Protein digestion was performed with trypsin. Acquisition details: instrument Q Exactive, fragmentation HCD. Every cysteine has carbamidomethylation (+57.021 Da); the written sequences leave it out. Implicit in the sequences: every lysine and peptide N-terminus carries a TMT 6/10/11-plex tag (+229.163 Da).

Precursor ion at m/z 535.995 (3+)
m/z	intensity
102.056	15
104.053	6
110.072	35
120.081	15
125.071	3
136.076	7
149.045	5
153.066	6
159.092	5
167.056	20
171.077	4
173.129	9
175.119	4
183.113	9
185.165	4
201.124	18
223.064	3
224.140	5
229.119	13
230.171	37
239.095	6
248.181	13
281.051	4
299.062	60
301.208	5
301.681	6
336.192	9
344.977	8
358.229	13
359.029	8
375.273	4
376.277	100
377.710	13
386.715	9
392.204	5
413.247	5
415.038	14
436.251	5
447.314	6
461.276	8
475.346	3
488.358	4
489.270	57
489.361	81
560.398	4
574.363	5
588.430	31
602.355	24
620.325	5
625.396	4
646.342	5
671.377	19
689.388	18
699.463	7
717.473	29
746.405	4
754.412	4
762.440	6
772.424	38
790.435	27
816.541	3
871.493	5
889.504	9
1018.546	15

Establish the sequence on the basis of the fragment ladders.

The neutral mass calculated from the precursor m/z 535.995 and charge 3+ is 1604.963 Da.

y fragments, read from the C-terminus, starting with one water and one proton (19.018):
y1 376.277: +357.259 = K(+229.16)
y2 489.361: +113.084 = L/I
y3 588.430: +99.069 = V
y4 717.473: +129.043 = E
y5 816.541: +99.068 = V
MH+ - last y ion: 789.43 = residues not identified by this step

We read the b series from the N-terminus, starting from a proton (1.007):
b1 301.208: +300.201 = A with the terminal +229.16
b2 358.229: +57.021 = G
b3 489.270: +131.041 = M
b4 602.355: +113.085 = L/I
b5 689.388: +87.033 = S
b6 790.435: +101.047 = T
b7 889.504: +99.069 = V
b8 1018.546: +129.042 = E
From the final b ion to the full peptide (MH+, water subtracted): 569.41 = residues not identified by this step

The peptide AGMISTVEVLK is the match, with a theoretical mass of 1604.958 Da. The ladders do not distinguish L from I.

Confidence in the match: 99%
Peaks accounted for: 376.277 [y1 +K]; 489.361 [y2 +L]; 588.430 [y3 +V]; 717.473 [y4 +E]; 816.541 [y5 +V]; 301.208 [b1 +A]; 358.229 [b2 +G]; 489.270 [b3 +M]; 602.355 [b4 +I]; 689.388 [b5 +S]; 790.435 [b6 +T]; 889.504 [b7 +V]; 1018.546 [b8 +E]; 699.463 [y4-H2O]; 671.377 [b5-H2O]; 772.424 [b6-H2O]; 871.493 [b7-H2O]; 461.276 [a3]; 574.363 [a4]; 762.440 [a6]; 173.129 [internal IS-CO]; 183.113 [internal IS-H2O]; 201.124 [internal IS]; 229.119 [internal VE]; 102.056 [Imm-E]; 104.053 [Imm-M]; 230.171 [cleaved tag]